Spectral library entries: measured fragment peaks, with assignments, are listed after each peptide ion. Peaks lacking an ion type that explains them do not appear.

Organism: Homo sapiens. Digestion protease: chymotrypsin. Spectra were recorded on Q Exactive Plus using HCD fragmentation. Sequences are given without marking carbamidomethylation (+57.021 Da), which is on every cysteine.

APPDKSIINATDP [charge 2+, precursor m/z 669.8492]
116.071 100 y1
141.102 68 a2
169.097 47 b2
186.087 12 internal NA
201.123 7 internal SI
213.087 10 y2-18
217.082 9 internal TD
231.097 41 y2
402.162 8 internal NATD
438.235 11 internal PPDK
460.249 6 b9-17^2+
504.281 5 b10^2+
576.799 31 y11-18^2+
654.379 10 internal PDKSII
709.384 11 b7
822.467 18 b8
936.510 9 b9
1007.543 8 b10
1055.536 34 y10-18
1108.578 11 b11
1152.561 6 y11-18
1170.586 11 y11
ID confidence: 99%

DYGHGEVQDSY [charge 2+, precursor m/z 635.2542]
101.071 13 imm Q
110.071 15 imm H
136.075 67 imm Y
167.092 3 internal GH-28
175.071 13 internal DS-28
182.081 100 y1
195.088 6 internal GH
203.066 23 internal DS
228.134 6 internal VQ
244.092 15 internal QD
251.102 39 a2
269.112 45 y2
279.097 8 b2
313.114 4 internal QDS-18
331.124 4 internal QDS
366.126 10 y3-18
379.658 6 b7^2+
381.151 5 internal GHGE
384.140 5 y3
443.686 7 b8^2+
445.182 16 a4
473.176 20 b4
494.185 7 y4-18
501.198 5 b9^2+
530.198 14 b5
631.245 8 a6
641.228 6 b6-18
659.240 57 b6
730.313 11 a7
758.308 58 b7
868.353 6 b8-18
886.368 26 b8
983.383 4 b9-18
984.371 6 b9-17
1001.394 29 b9
1070.416 10 b10-18
1088.426 12 b10
ID confidence: 99%

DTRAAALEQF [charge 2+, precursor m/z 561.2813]
101.071 26 imm Q
102.055 33 imm E
120.081 77 imm F
157.133 6 internal AL-28
166.086 98 y1
185.129 4 internal AL
215.139 5 internal LE-28
240.097 31 internal EQ-18
243.133 10 internal LE
258.108 10 internal EQ
276.134 48 y2-18
277.117 48 y2-17
293.651 3 b6^2+
294.144 16 y2
350.192 5 b7^2+
373.183 5 b3
406.163 9 y3-17
414.713 4 b8^2+
498.230 3 b5-17
515.256 14 b5
558.301 8 a6
569.271 4 b6-17
586.293 72 b6
671.383 28 a7
699.377 100 b7
800.426 28 a8
828.419 92 b8
928.478 8 a9
956.477 28 b9
ID confidence: 99%

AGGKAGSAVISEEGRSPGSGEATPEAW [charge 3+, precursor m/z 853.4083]
102.055 4 imm E
159.091 11 imm W
186.123 8 internal GK
199.107 21 internal TP
205.097 37 y1
227.102 63 internal PE
276.134 40 y2
298.139 63 internal PEA
314.182 7 b4
328.150 4 internal TPE
367.207 5 b5-18
385.219 10 b5
399.188 6 internal EATP
442.240 3 b6
484.217 6 y4-18
502.228 100 y4
529.273 4 b7
603.274 11 y5
685.852 10 b15^2+
699.377 18 b9
729.371 15 b16^2+
806.405 4 b18^2+
812.461 13 b10
847.400 3 parent-18^3+
849.921 7 b19^2+
878.433 5 b20^2+
942.955 23 b21^2+
969.466 5 b22-18^2+
978.471 33 b22^2+
1019.991 42 b23-18^2+
1028.997 80 b23^2+
1101.485 5 y11
1133.526 4 b25-17^2+
1142.044 15 b25^2+
1157.587 4 b13
1177.564 12 b26^2+
ID confidence: 99%

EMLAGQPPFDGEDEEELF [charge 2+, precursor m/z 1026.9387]
102.055 28 a1
120.081 34 imm F
166.086 46 y1
233.095 25 a2
257.124 28 internal AGQ
261.090 82 b2
279.170 68 y2
342.180 22 internal PPF
356.163 66 b3-18
370.208 25 internal LAGQ
374.120 15 internal EDE
374.174 59 b3
427.200 34 b4-18
445.211 33 b4
457.207 100 internal PPFD
484.221 21 b5-18
502.234 15 b5
503.161 12 internal EDEE
602.295 20 a6
612.280 19 b6-18
613.266 32 b6-17
630.290 100 b6
643.272 48 internal PPFDGE
971.470 10 b9
1423.589 98 y12
ID confidence: 99%

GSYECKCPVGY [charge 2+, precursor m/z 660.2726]
102.055 4 imm E
117.066 4 a2
133.043 8 imm C(cam)
136.076 100 imm Y
145.061 4 b2
169.133 26 internal PV-28
182.081 43 y1
197.128 9 internal PV
239.102 39 y2
254.148 5 internal PVG
265.119 6 internal YE-28
289.132 12 internal CK
290.080 3 internal EC
290.112 19 b3-18
293.113 12 internal YE
308.124 5 b3
357.158 6 internal CPV
435.224 20 y4
437.171 6 b4
443.164 4 b7^2+
449.163 13 internal CKC
485.253 4 internal KCPV
491.687 5 b8^2+
578.206 8 internal ECKC
595.253 11 y5
723.352 9 y6
725.288 4 b6
867.313 6 b7-18
883.374 14 y7
885.322 31 b7
994.405 4 y8-18
1012.419 7 y8
1081.451 7 b9
ID confidence: 99%